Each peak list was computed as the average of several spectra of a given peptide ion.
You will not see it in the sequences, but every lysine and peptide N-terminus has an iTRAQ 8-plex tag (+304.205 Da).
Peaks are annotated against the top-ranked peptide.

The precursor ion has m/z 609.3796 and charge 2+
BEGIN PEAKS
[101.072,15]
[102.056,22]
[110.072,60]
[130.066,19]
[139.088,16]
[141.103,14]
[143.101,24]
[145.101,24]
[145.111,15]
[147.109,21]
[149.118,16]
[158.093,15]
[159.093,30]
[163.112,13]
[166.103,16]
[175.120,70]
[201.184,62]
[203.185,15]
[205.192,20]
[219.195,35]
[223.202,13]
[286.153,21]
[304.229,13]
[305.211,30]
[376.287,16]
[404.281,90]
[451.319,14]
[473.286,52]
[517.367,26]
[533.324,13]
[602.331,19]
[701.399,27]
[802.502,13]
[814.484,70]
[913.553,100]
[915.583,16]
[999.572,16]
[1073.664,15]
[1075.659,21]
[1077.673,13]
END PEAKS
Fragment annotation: y1 +R (175.120); y4 +GLQ (473.286); y5 +E (602.331); y6 +V (701.399); y7 +L (814.484); b1 +V (404.281); b2 +L (517.367); b5 +VEG (802.502); b6 +L (915.583); y1-NH3 (158.093); y2-NH3 (286.153); a1 (376.287); imm Q (101.072); imm E (102.056); whole tag (305.211)
Assignment: VLVEGLQR
Assignment confidence: 99%
Modified residues: only the fixed ones | Elemental formula: C47[13C]7H96N15[15N]O15 | Theoretical neutral mass: 1216.7446 Da | Share of listed intensity explained: 45% | Species: Escherichia coli | Stretches of unproven order: none

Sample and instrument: The sample was prepared from Escherichia coli. The peptide ions were fragmented by HCD.